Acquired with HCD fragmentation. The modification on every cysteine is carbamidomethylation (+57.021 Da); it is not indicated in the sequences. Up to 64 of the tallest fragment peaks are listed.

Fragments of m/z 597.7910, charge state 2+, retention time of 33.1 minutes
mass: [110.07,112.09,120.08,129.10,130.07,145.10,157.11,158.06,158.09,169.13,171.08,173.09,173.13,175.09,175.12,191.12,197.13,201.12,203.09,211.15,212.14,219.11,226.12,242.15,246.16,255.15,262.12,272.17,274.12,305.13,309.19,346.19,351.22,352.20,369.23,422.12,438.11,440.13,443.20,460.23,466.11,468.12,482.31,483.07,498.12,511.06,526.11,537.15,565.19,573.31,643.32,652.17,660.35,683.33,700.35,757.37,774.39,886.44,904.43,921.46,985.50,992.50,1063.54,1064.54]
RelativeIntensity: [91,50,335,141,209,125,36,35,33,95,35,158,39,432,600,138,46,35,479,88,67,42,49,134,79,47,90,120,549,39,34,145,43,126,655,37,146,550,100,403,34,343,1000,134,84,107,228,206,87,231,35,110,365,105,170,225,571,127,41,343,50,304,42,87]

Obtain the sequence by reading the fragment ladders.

Precursor: m/z 597.7910; charge: 2+; neutral mass: 1193.567 Da.

y fragments, read from the C-terminus, starting with one water and one proton (19.018):
y1 175.12: +156.10 = R
y3 346.19: +171.07 = a gap, perhaps G + N
y4 460.23: +114.04 = N
y5 573.31: +113.08 = L/I
y6 660.35: +87.04 = S
y7 774.39: +114.04 = N
y8 921.46: +147.07 = F
y9 992.50: +71.04 = A
y10 1063.54: +71.04 = A
From: last y ion; to: whole peptide (MH+); difference: 131.03 = M

b ladder from the N-terminus, baseline proton = 1.007:
b2 203.09: +202.08 = a gap, perhaps A + M, or T + T
b3 274.12: +71.03 = A

That gives MAAFNSLN<171.07>R; these steps do not settle the rest. L is written for L/I.

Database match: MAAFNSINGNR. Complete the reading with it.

The gap of 171.07 is GN, calculated 171.064.
The peptide's calculated mass is 1193.561 Da.

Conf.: high
Marked peaks:
y1	175.12
y3	346.19
y4	460.23
y5	573.31
y6	660.35
y7	774.39
y8	921.46
y9	992.50
y10	1063.54
b2	203.09
b3	274.12
y1-H2O	157.11
y1-NH3	158.09
y4-NH3	443.20
y6-NH3	643.32
y8-NH3	904.43
a2	175.09
int(SI-CO)	173.13
int(AF-CO)	191.12
int(SI)	201.12
int(AF)	219.11
int(FN)	262.12
Imm-R-NH3	112.09
Imm-F	120.08